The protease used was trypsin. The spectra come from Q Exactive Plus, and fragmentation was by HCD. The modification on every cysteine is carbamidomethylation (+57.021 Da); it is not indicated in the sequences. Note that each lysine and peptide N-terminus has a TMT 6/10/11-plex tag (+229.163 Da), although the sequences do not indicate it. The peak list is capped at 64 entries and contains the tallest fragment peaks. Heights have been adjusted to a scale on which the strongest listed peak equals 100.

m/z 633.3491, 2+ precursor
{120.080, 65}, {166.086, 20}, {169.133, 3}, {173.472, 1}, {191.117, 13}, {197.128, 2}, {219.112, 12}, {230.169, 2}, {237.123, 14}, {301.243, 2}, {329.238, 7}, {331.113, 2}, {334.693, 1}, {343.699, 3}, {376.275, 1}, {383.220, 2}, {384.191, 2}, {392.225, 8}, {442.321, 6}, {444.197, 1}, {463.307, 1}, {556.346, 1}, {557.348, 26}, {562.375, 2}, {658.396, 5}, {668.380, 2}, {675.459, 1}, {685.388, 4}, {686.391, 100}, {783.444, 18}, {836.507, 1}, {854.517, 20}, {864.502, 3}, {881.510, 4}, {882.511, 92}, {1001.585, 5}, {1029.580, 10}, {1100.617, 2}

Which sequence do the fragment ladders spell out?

The neutral mass is 1264.684 Da for the 2+ precursor at m/z 633.3491.

The y series goes from the C-terminus, and its starting value is water plus a proton (19.018):
y1 166.086: +147.068 = F
y2 237.123: +71.037 = A
y3 384.191: +147.068 = F
MH+ - last y ion: 881.50 = a gap (residues unknown)

We read the b series from the N-terminus, starting from a proton (1.007):
b1 329.238: +328.231 = V with the terminal +229.16
b2 442.321: +113.083 = L/I
b3 557.348: +115.027 = D
b4 686.391: +129.043 = E
b5 783.444: +97.053 = P
b6 882.511: +99.067 = V
b7 1029.580: +147.069 = F
b8 1100.617: +71.037 = A
Final b -> MH+ less water: 147.06 = F

The peptide in the match is VIDEPVFAF, at 1264.691 Da by calculation. The mass differences alone cannot distinguish L from I.

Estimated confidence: 0.99
Interpreted peaks:
imm. F 120.080
y1 166.086
int. PV-CO 169.133
int. PV 197.128
y2-H2O 219.112
whole tag 230.169
y2 237.123
a1 301.243
b1 329.238
y3 384.191
b2 442.321
b3 557.348
a4 658.396
b4-H2O 668.380
b4 686.391
b5 783.444
a6 854.517
b6-H2O 864.502
b6 882.511
a7 1001.585
b7 1029.580
b8 1100.617